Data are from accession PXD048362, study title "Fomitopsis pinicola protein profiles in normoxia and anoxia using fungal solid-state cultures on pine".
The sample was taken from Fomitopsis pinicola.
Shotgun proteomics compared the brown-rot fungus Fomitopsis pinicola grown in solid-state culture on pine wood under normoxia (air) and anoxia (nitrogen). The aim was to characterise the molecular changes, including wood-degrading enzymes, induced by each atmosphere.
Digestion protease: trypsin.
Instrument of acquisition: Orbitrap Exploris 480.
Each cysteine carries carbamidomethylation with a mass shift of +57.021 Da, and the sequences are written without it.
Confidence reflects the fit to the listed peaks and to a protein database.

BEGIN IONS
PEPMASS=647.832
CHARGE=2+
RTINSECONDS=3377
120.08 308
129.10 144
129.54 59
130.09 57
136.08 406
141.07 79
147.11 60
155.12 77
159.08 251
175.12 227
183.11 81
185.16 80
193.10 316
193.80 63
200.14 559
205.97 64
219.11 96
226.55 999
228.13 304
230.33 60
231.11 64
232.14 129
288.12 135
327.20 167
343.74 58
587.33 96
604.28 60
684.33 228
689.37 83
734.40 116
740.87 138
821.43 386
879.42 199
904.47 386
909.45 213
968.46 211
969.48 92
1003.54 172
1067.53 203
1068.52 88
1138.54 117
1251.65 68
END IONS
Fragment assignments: y1 at 175.12 | y2 at 232.14 | y5 at 587.33 | y6 at 734.40 | y7 at 821.43 | y8 at 968.46 | y9 at 1067.53 | b2 at 228.13 | b3 at 327.20 | y8-CH4SO at 904.47 | y9-CH4SO at 1003.54 | a2 at 200.14 | immonium F at 120.08
Likeliest peptide: NLVM[+15.9949]SFNQIGR (prob. 0.99)
Molecular formula: C55H91N17O17S | Share of listed intensity explained: 42% | Bonds covered: 7 of 10 | Order taken from the database: N1-L2, N7-I9